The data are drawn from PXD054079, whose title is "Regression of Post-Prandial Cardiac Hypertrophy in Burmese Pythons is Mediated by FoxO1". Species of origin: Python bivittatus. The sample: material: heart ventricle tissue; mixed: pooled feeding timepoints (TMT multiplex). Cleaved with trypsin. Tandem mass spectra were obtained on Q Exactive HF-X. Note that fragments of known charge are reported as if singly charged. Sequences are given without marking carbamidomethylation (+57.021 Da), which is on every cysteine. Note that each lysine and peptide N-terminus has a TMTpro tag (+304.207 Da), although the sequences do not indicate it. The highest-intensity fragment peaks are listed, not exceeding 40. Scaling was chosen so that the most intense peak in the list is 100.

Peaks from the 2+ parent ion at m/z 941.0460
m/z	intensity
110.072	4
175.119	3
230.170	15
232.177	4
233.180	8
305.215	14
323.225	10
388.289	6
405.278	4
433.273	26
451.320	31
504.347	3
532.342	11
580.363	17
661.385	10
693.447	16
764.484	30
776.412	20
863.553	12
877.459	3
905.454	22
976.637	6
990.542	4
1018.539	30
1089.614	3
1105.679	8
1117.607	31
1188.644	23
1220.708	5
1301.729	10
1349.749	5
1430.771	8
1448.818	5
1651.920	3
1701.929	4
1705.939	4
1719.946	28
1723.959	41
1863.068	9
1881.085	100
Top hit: QVEDELVALQ[Deamidated]K (confidence 0.99)
PTMs: deamidation on Q10
Chemical formula: C71[13C]14H143N15[15N]4O27
Precursor error: +1.2 ppm
Intensity explained: 77%
Source protein: Tropomyosin alpha-1 chain isoform X1 (LOC103049418, A0A9F2R1H3)
Position in protein: 38-48
Taxon: Python bivittatus
Neutral mass: 1880.077 Da
Labelled peaks: 305.215 [whole tag], 405.278 [a1], 433.273 [b1], 451.320 [y1], 504.347 [a2], 532.342 [b2], 580.363 [y2], 661.385 [b3], 693.447 [y3], 764.484 [y4], 776.412 [b4], 863.553 [y5], 877.459 [a5], 905.454 [b5], 976.637 [y6], 990.542 [a6], 1018.539 [b6], 1089.614 [a7], 1105.679 [y7], 1117.607 [b7], 1188.644 [b8], 1220.708 [y8], 1301.729 [b9], 1349.749 [y9], 1430.771 [b10], 1448.818 [y10], 1881.085 [precursor]